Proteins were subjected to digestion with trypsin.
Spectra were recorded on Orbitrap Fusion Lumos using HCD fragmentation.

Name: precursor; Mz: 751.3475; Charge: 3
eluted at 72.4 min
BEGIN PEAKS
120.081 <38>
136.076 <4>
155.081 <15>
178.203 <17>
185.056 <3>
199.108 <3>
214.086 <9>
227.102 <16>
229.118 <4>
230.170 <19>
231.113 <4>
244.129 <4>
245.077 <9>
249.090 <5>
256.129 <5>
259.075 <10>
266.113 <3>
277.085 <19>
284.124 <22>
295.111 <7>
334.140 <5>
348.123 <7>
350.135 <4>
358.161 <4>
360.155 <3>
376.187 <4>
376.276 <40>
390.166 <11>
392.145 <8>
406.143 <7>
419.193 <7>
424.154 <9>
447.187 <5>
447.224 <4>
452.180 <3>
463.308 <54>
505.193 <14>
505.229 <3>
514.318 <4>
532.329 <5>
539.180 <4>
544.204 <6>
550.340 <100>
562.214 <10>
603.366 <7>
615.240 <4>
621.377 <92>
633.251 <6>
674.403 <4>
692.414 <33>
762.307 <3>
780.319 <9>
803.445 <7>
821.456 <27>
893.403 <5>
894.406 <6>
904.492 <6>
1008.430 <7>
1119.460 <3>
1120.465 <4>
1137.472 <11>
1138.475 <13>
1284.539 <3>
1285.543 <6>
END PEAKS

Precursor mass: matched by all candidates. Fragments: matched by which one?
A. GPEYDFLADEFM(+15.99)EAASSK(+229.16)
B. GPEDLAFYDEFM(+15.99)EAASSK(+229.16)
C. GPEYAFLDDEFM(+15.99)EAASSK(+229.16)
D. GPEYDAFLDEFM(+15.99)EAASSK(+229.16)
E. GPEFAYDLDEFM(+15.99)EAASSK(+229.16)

Candidate D.

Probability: 99%
Peak identities:
376.276 → y1
463.308 → y2
550.340 → y3
621.377 → y4
692.414 → y5
821.456 → y6
155.081 → b2
284.124 → b3
447.187 → b4
562.214 → b5
633.251 → b6
780.319 → b7
893.403 → b8
1008.430 → b9
1137.472 → b10
1284.539 → b11
532.329 → y3-18
603.366 → y4-18
674.403 → y5-18
803.445 → y6-18
904.492 → y7-64
266.113 → b3-18
544.204 → b5-18
615.240 → b6-18
762.307 → b7-18
1119.460 → b10-18
256.129 → a3
419.193 → a4
199.108 → int(PE-28)
227.102 → int(PE)
229.118 → int(LD)
245.077 → int(DE)
249.090 → int(M(+15.99)E-28)
259.075 → int(M(+15.99)E-18)
277.085 → int(M(+15.99)E)
295.111 → int(FM(+15.99))
334.140 → int(DAF)
348.123 → int(M(+15.99)EA)
350.135 → int(YDA)
358.161 → int(LDE)
376.187 → int(FLD)
390.166 → int(PEY)
392.145 → int(DEF)
406.143 → int(EFM(+15.99)-18)
424.154 → int(EFM(+15.99))
447.224 → int(DAFL)
505.193 → int(PEYD)
505.229 → int(FLDE)
539.180 → int(DEFM(+15.99))
120.081 → imm. F
136.076 → imm. Y
230.170 → tag ion
894.406 → b8 M+1
1120.465 → b10-18 M+1
1138.475 → b10 M+1